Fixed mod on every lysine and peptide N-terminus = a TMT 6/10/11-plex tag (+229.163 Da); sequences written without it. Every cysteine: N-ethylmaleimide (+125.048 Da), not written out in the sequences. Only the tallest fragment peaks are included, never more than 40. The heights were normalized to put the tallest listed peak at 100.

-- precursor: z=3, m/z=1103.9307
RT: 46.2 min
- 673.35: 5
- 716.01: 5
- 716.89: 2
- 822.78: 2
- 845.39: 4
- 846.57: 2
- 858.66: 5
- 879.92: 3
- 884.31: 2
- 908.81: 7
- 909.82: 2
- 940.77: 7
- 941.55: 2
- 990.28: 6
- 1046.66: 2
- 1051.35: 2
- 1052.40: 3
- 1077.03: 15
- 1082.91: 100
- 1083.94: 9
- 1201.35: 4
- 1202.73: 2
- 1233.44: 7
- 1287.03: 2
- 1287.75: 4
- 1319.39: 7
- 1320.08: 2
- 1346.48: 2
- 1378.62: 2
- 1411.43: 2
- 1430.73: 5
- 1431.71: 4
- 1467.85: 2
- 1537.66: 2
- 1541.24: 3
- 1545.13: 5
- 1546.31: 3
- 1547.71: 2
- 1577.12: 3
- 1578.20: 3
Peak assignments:
| m/z | ion |
|---|---|
| 884.31 | y11²⁺ |
| 940.77 | y12²⁺ |
| 1233.44 | y15²⁺ |
| 1319.39 | y17²⁺ |
| 879.92 | y17³⁺ |
| 673.35 | b5 |
| 845.39 | b7 |
| 1430.73 | b10 |
| 716.01 | b10²⁺ |
| 908.81 | b14²⁺ |
| 1346.48 | b19²⁺ |
| 1287.75 | a9 |
| 846.57 | b7 isotope |
| 1431.71 | b10 isotope |
Rank 1: GAAEDGDKLDIGNTEM(+15.99)KLEENK
Estimated confidence: fairly confident, 90%
Mods: oxidation on M16
Matched intensity: 26%
Protein match: B-cell receptor-associated protein 31 (Bcap31, Q61335)
Residues: 160-181
Order not fixed by the main ion series: G1-D5, G6-D7, K8-D10, G12-T14, E15-E19, E20-K22

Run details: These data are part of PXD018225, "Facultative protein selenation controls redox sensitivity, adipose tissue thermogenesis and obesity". The analysed material came from Mus musculus. Digestion protease: trypsin. Tandem mass spectra were obtained on LTQ Orbitrap Velos by means of CID fragmentation. Expect fragment mass errors of up to 0.5 m/z.